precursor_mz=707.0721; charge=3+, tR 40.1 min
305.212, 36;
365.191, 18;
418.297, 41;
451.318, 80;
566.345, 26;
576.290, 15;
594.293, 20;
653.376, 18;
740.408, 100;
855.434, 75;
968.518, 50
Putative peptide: (tmtpro)-K(tmtpro)EEGVIDSSDK(tmtpro), 99%
PTMs: a TMTpro tag on the N-terminus, a TMTpro tag on K1 and a TMTpro tag on K11
Molecular formula: C73[13C]21H158N16[15N]6O31
Calculated mass: 2118.1990 Da
Mass error: -2.1 ppm
Intensity explained: 80%
Bond coverage: 6 of 10
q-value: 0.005
Peaks accounted for: tag ion at 305.212, y1+ at 451.318, y2+ at 566.345, y3+ at 653.376, y4+ at 740.408, y5+ at 855.434, y6+ at 968.518

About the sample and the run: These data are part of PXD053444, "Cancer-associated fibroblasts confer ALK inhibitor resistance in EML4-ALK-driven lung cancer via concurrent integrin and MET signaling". The specimen is from Homo sapiens. Experimental condition: run type: fraction series; extract: whole proteome (no phospho-enrichment); tmt channels: vehicle (DMSO) or ALK inhibitor (AL1), monoculture or coculture with fibroblasts, 4 replicates each; fraction: 12. The peptides come from proteins digested with trypsin. The data come from Q Exactive.